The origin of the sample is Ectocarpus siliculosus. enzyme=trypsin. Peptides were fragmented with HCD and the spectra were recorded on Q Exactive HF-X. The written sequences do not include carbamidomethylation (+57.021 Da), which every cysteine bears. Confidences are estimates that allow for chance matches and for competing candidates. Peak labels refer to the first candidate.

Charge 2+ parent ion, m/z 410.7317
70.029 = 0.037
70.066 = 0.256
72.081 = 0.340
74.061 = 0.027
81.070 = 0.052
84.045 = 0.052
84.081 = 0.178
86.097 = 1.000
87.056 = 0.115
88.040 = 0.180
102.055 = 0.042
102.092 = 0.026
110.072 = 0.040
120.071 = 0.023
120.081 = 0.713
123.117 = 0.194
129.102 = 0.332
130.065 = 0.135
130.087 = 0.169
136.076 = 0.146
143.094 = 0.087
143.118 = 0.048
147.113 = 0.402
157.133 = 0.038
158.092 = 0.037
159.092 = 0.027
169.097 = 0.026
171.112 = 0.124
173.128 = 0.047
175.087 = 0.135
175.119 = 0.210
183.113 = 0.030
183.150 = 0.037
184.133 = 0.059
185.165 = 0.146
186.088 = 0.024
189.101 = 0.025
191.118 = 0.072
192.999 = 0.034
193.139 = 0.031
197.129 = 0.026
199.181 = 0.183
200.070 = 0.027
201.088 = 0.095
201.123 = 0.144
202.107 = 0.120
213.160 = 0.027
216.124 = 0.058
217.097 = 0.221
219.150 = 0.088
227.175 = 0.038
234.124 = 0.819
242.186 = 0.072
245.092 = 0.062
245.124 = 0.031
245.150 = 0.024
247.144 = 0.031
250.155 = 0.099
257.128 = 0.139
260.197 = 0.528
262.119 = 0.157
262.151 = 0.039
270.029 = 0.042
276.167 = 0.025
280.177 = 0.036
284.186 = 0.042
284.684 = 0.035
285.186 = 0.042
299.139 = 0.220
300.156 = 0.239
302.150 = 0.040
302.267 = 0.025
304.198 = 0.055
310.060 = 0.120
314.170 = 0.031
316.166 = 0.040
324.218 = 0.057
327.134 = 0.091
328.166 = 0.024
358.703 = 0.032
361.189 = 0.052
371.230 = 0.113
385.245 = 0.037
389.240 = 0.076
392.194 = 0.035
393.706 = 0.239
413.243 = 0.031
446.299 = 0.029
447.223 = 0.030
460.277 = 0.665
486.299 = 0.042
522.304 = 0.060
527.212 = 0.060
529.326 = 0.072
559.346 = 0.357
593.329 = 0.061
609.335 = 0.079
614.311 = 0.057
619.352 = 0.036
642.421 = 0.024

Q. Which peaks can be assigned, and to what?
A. 147.113 y1 +K; 260.197 y2 +I; 389.240 y3 +E; 460.277 y4 +A; 559.346 y5 +V; 280.177 y5^2; 262.119 b2 +NF; 361.189 b3 +V; 129.102 y1-H2O; 130.087 y1-NH3; 242.186 y2-H2O; 371.230 y3-H2O; 245.092 b2-NH3; 87.056 a1; 234.124 a2; 143.118 int VA-CO; 171.112 int VA; 201.088 int AE; 219.150 int FV-CO; 247.144 int FV; 300.156 int VAE; 314.170 int AEI; 413.243 int VAEI; 447.223 int FVAE; 72.081 immonium V; 84.045 immonium E-H2O; 84.081 immonium K-NH3; 86.097 immonium L/I; 102.055 immonium E; 120.081 immonium F

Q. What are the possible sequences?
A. NFVAEIK
ID confidence: confident

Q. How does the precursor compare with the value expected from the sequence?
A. Calculated m/z 410.7318 implies an error of -0.3 ppm.

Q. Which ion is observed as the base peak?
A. The ion observed at m/z 86.097 is immonium L/I. It represents the immonium ion of leucine or isoleucine.

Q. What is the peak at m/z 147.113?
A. m/z 147.113 represents y1, namely the last residue (K), charge 1+.